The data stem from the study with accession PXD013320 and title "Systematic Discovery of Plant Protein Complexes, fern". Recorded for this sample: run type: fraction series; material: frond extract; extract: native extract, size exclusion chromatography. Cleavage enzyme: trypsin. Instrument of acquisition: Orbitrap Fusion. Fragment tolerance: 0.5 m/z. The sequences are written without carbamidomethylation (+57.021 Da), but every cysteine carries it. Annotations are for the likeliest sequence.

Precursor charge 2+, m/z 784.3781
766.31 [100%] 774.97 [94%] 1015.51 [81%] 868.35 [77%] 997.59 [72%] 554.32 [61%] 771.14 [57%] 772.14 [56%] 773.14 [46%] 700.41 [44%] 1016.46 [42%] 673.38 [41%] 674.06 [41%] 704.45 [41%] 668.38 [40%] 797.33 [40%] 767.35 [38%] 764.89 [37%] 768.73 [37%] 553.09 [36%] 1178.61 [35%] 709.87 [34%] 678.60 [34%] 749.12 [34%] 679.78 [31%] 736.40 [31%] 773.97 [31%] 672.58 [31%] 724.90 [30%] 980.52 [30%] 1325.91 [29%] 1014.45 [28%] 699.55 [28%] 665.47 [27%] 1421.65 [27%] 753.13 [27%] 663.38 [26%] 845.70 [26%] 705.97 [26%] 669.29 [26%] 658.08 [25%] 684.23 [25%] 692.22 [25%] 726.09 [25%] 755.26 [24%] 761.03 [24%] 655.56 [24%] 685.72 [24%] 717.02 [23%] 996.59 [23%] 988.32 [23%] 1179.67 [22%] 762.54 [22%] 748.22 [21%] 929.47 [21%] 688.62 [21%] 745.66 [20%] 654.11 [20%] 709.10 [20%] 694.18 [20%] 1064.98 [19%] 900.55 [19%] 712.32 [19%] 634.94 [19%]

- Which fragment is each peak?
  554.32,y4
668.38,y5
797.33,y6
868.35,y7
1015.51,y8
1178.61,y9
663.38,y10(2+)
553.09,b4
700.41,b5
900.55,b7
1014.45,b8
1421.65,b11
996.59,b8-H2O
1016.46,y8 iso1
1179.67,y9 iso1

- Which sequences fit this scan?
  1. LEFYFAENPYFK	very strong, 99%

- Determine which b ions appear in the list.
  b4, b5, b7, b8 and b11.

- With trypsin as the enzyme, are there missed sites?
  Missed cleavages: none.

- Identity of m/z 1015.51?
  m/z 1015.51 corresponds to y8, i.e. the last 8 residues (FAENPYFK), charge 1+.